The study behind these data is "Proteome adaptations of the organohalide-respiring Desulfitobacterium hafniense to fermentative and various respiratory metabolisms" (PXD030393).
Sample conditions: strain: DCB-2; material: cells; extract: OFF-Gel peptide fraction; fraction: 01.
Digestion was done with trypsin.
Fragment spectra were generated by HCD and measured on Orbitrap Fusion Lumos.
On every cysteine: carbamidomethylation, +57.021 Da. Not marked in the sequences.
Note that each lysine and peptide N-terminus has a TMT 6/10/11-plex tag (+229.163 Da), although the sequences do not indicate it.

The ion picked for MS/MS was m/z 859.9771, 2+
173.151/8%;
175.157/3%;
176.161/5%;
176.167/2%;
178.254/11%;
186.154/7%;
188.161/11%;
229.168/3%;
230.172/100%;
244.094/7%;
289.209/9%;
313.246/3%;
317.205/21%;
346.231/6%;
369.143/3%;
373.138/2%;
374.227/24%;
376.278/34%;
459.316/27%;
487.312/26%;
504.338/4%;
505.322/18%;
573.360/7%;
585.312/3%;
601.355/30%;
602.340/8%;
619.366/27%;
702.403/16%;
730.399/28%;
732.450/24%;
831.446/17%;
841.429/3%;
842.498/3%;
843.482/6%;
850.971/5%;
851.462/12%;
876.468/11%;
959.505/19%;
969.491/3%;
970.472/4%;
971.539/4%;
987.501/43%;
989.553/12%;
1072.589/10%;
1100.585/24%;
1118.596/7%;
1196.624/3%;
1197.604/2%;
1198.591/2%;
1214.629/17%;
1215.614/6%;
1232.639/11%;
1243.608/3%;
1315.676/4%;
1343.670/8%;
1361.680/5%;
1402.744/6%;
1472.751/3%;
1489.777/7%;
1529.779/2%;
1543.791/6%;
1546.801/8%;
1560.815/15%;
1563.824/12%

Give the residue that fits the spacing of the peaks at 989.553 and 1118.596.
gap=129.043; residue=glutamate (E); residue mass=129.043

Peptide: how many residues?
It has 11 residues.

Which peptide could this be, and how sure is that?
SGLNEEQLNEK
Conf.: 99%

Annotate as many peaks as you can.
230.172  tag ion
244.094  NE internal
289.209  a1
317.205  b1
346.231  a2
373.138  NEE internal
374.227  b2
376.278  y1
459.316  a3
487.312  b3
505.322  y2
573.360  a4
601.355  b4
602.340  y3-NH3
619.366  y3
702.403  a5
730.399  b5
732.450  y4
841.429  b6-H2O
842.498  y5-H2O
843.482  y5-NH3
850.971  precursor-H2O 2+
851.462  precursor-NH3 2+
959.505  a7
969.491  b7-H2O
970.472  b7-NH3
971.539  y6-H2O
987.501  b7
989.553  y6
1072.589  a8
1100.585  b8
1118.596  y7
1196.624  b9-H2O
1197.604  b9-NH3
1214.629  b9
1215.614  y8-NH3
1232.639  y8
1315.676  a10
1343.670  b10
1402.744  y10

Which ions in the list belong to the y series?
y1, y2, y3, y4, y6, y7, y8 and y10.

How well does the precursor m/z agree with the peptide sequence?
The computed m/z is 859.9699; the error is therefore +8.4 ppm.

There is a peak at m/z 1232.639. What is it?
m/z 1232.639 is assigned as y8, that is, the last 8 residues (NEEQLNEK), charge 1+.